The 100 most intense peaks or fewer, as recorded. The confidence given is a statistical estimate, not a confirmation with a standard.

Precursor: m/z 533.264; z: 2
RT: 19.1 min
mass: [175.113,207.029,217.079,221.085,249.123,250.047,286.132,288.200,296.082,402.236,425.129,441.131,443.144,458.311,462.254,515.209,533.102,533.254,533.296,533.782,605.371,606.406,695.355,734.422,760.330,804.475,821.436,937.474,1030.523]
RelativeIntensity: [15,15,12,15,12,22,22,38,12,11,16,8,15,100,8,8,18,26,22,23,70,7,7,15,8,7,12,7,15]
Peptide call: EDSEFAVLR
Confidence: 99%
Modified residues: none | Formula: C46H72N12O17 | Monoisotopic mass: 1064.5138 Da | Matched intensity: 48% | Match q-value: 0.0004 | Measured neutral mass: 1064.513 Da | Order not fixed by the main ion series: E1-D2, A6-V7, L8-R9
Fragment ions:
288.200,y(2)+
458.311,y(4)+
605.371,y(5)+
734.422,y(6)+
821.436,y(7)+
443.144,b(4)-H2O+
760.330,b(7)-H2O+
217.079,a(2)+

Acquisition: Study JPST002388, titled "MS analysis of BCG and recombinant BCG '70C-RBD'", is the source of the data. Sample conditions: organism: Mycobacterium bovis BCG; medium: Sauton medium; extract: SDS-PAGE gel band, in-gel trypsin digest. The proteins underwent trypsin digestion. Spectra from TripleTOF 5600.